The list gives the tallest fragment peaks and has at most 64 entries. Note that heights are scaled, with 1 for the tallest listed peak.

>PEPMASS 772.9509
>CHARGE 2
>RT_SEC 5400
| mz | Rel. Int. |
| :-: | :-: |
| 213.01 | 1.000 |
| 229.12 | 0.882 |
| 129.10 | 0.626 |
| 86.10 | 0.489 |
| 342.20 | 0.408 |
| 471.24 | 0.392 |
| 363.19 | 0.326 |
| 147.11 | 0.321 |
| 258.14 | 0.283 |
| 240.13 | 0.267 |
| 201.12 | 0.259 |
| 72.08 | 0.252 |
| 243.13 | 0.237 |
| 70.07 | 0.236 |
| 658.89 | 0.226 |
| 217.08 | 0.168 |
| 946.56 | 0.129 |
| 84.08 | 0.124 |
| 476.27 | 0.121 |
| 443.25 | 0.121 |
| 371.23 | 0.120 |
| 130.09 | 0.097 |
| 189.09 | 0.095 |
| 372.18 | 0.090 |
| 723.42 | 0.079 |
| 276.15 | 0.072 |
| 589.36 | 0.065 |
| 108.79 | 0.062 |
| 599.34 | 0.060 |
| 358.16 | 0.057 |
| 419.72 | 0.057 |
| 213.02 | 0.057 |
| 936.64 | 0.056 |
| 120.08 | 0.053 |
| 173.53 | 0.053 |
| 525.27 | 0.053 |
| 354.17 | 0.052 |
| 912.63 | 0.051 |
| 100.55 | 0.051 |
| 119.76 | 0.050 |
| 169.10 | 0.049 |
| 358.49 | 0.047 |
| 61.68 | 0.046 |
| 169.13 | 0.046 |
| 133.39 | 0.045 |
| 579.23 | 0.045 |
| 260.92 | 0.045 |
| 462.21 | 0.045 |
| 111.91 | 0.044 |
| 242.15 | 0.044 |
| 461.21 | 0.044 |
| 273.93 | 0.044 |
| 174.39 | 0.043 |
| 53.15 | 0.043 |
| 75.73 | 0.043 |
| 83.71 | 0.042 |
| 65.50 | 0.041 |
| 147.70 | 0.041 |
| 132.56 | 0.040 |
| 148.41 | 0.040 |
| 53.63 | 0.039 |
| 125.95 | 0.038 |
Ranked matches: {"VELEKPFILLSEK": "near certain"}
PTMs: none | Monoisotopic mass: 1543.8861 Da | Error: +0.7 ppm | Share of listed intensity explained: 70% | From protein: Hsp60-like protein (CNAG_03891, J9VJ21) | Observed mass: 1543.887 Da
Ion assignments:
147.11: y1
276.15: y2
363.19: y3
476.27: y4
589.36: y5
946.56: y8
658.89: y11++
723.42: y12++
229.12: b2
342.20: b3
471.24: b4
599.34: b5
129.10: y1-H2O
130.09: y1-NH3
258.14: y2-H2O
201.12: a2
443.25: a4
189.09: int SE-CO
217.08: int SE
243.13: int EL
354.17: int ELE-H2O
371.23: int LEK
372.18: int ELE
70.07: imm(P)
72.08: imm(V)
84.08: imm(K-NH3)
86.10: imm(L/I)
120.08: imm(F)

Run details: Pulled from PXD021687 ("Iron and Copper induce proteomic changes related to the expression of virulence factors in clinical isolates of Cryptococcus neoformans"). Biological source: Cryptococcus neoformans VNI. Experimental condition: strain: clinical isolate 2807 (VNI); material: cytoplasmic protein extract of yeast cells; medium: minimal medium. Proteolysis: trypsin. Spectrometer: Q Exactive HF.